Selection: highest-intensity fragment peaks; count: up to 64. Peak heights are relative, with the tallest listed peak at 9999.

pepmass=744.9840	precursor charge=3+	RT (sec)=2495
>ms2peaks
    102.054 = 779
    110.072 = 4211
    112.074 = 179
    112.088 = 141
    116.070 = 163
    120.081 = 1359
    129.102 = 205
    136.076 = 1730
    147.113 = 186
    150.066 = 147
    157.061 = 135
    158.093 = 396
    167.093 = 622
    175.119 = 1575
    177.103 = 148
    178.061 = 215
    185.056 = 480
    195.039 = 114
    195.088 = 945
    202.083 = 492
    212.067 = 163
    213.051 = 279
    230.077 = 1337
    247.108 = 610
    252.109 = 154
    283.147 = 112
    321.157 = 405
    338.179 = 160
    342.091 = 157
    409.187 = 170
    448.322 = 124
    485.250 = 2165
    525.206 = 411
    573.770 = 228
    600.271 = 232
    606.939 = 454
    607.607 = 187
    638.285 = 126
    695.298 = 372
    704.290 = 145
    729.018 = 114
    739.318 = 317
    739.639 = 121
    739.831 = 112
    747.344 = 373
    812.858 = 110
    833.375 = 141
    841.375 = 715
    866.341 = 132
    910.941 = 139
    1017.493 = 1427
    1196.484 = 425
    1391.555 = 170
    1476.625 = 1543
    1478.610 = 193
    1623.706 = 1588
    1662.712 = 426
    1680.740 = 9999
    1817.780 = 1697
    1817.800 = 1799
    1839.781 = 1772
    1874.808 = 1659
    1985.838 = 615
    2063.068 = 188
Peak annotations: y1 +R = 175.119, y2 +Y = 338.179, y3 +F = 485.250, y4 +D = 600.271, y5 +F = 747.344, y7 +NR = 1017.493, y8^2 +E = 573.770, y9^2 +E = 638.285, y11 +SN = 1476.625, y12 +F = 1623.706, y13 +G = 1680.740, y14 +H = 1817.800, y15 +G = 1874.808, b2 +DN = 230.077, y1-NH3 = 158.093, y2-NH3 = 321.157, y13-H2O = 1662.712, y16-H2O = 1985.838, b2-H2O = 212.067, b2-NH3 = 213.051, b3-NH3 = 342.091, b15-NH3^2 = 866.341, a2 = 202.083, parent-NH3^3 = 739.318, int GH-CO = 167.093, int GH = 195.088, int GHG = 252.109, imm. E = 102.054, imm. H = 110.072, imm. R-NH3 = 112.088, imm. F = 120.081, imm. Y = 136.076
Best hit: DNEGHGFSNEENRFDFYR, 99%
Monoisotopic mass: 2231.9257 Da
Precursor mass error: +2.0 ppm
Backbone bonds with an ion: 14 of 17
Measured neutral mass: 2231.930 Da

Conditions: The sample: organism: Treponema pedis; material: cell pellet. Digestion protease: trypsin. The data come from Q Exactive.